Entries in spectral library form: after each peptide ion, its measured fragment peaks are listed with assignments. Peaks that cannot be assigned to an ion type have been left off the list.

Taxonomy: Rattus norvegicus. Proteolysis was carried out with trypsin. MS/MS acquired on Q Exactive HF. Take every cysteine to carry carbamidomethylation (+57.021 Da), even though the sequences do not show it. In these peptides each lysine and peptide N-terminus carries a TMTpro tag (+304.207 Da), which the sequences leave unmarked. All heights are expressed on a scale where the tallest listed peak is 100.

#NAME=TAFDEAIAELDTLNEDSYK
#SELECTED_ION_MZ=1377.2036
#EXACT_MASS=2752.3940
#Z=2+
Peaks
pic 305.21 / 23 = intact tag
pic 378.27 / 7 = a(1)
pic 406.26 / 46 = b(1)
pic 429.20 / 2 = internal DEAI
pic 449.31 / 11 = a(2)
pic 451.32 / 79 = y(1)
pic 459.29 / 5 = b(2)-H2O
pic 477.30 / 37 = b(2)
pic 596.37 / 11 = a(3)
pic 614.38 / 36 = y(2)
pic 624.37 / 31 = b(3)
pic 683.41 / 3 = y(3)-H2O
pic 701.42 / 93 = y(3)
pic 739.39 / 94 = b(4)
pic 816.44 / 35 = y(4)
pic 840.44 / 9 = a(5)
pic 868.44 / 61 = b(5)
pic 911.48 / 11 = a(6)
pic 921.46 / 3 = b(6)-H2O
pic 927.47 / 5 = y(5)-H2O
pic 939.47 / 100 = b(6)
pic 945.48 / 19 = y(5)
pic 1024.56 / 10 = a(7)
pic 1034.55 / 3 = b(7)-H2O
pic 1041.51 / 2 = y(6)-H2O
pic 1042.50 / 3 = y(6)-NH3
pic 1052.56 / 77 = b(7)
pic 1059.53 / 38 = y(6)
pic 1123.59 / 40 = b(8)
pic 1172.61 / 14 = y(7)
pic 1252.64 / 34 = b(9)
pic 1255.65 / 2 = y(8)-H2O
pic 1273.66 / 28 = y(8)
pic 1365.72 / 12 = b(10)
pic 1388.69 / 17 = y(9)
pic 1480.75 / 18 = b(11)
pic 1501.77 / 12 = y(10)
pic 1563.79 / 3 = b(12)-H2O
pic 1581.79 / 6 = b(12)
pic 1630.81 / 7 = y(11)
pic 1676.87 / 3 = b(13)-H2O
pic 1701.85 / 11 = y(12)
How sure: confident

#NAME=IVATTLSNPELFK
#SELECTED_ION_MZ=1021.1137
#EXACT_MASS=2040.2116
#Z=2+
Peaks
pic 120.08 / 12 = immonium F
pic 305.21 / 33 = intact tag
pic 390.30 / 15 = a(1)
pic 418.30 / 44 = b(1)
pic 451.32 / 53 = y(1)
pic 517.37 / 25 = b(2)
pic 588.40 / 21 = b(3)
pic 598.39 / 19 = y(2)
pic 689.45 / 15 = b(4)
pic 711.47 / 15 = y(3)
pic 772.49 / 7 = b(5)-H2O
pic 790.50 / 15 = b(5)
pic 885.57 / 9 = b(6)-H2O
pic 903.58 / 11 = b(6)
pic 937.57 / 50 = y(5)
pic 1051.61 / 11 = y(6)
pic 1086.65 / 12 = b(8)-H2O
pic 1104.66 / 21 = b(8)
pic 1138.65 / 14 = y(7)
pic 1330.76 / 7 = b(10)
pic 1352.77 / 7 = y(9)
pic 1453.82 / 8 = y(10)
pic 1623.93 / 8 = y(12)
pic 2041.22 / 100 = precursor
How sure: confident

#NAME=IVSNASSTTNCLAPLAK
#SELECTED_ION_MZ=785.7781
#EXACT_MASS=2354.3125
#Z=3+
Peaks
pic 169.10 / 2 = internal AP
pic 183.15 / 10 = internal PL-CO
pic 211.14 / 5 = internal PL
pic 275.08 / 3 = internal NC
pic 282.18 / 2 = internal LAP
pic 305.21 / 4 = intact tag
pic 376.13 / 2 = internal TNC
pic 388.16 / 2 = internal NCL
pic 390.30 / 2 = a(1)
pic 418.30 / 10 = b(1)
pic 451.32 / 19 = y(1)
pic 517.37 / 11 = b(2)
pic 522.36 / 31 = y(2)
pic 604.40 / 5 = b(3)
pic 635.44 / 13 = y(3)
pic 700.43 / 5 = b(4)-H2O
pic 718.44 / 17 = b(4)
pic 732.49 / 100 = y(4)
pic 761.48 / 2 = a(5)
pic 789.48 / 34 = b(5)
pic 803.53 / 22 = y(5)
pic 848.52 / 2 = a(6)
pic 858.50 / 8 = b(6)-H2O
pic 876.51 / 28 = b(6)
pic 916.61 / 4 = y(6)
pic 945.53 / 12 = b(7)-H2O
pic 963.54 / 10 = b(7)
pic 1046.58 / 11 = b(8)-H2O
pic 1064.59 / 6 = b(8)
pic 1147.63 / 12 = b(9)-H2O
pic 1165.64 / 3 = b(9)
pic 1261.67 / 3 = b(10)-H2O
pic 1279.68 / 3 = b(10)
pic 1421.70 / 7 = b(11)-H2O
pic 1439.71 / 26 = b(11)
pic 1552.79 / 2 = b(12)
pic 1623.83 / 2 = b(13)
How sure: confident

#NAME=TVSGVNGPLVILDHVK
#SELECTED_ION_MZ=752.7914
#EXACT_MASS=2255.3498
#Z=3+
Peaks
pic 110.07 / 68 = immonium H
pic 155.08 / 7 = internal GP
pic 305.21 / 17 = intact tag
pic 406.26 / 9 = b(1)
pic 451.32 / 65 = y(1)
pic 505.33 / 15 = b(2)
pic 550.39 / 34 = y(2)
pic 592.36 / 8 = b(3)
pic 649.38 / 22 = b(4)
pic 687.45 / 40 = y(3)
pic 720.46 / 7 = a(5)
pic 748.45 / 34 = b(5)
pic 802.48 / 27 = y(4)
pic 862.50 / 27 = b(6)
pic 902.49 / 7 = b(7)-NH3
pic 915.56 / 25 = y(5)
pic 919.52 / 100 = b(7)
pic 999.54 / 7 = b(8)-NH3
pic 1016.57 / 11 = b(8)
pic 1028.64 / 18 = y(6)
pic 1127.72 / 7 = y(7)
pic 1129.65 / 17 = b(9)
pic 1228.73 / 8 = b(10)
How sure: confident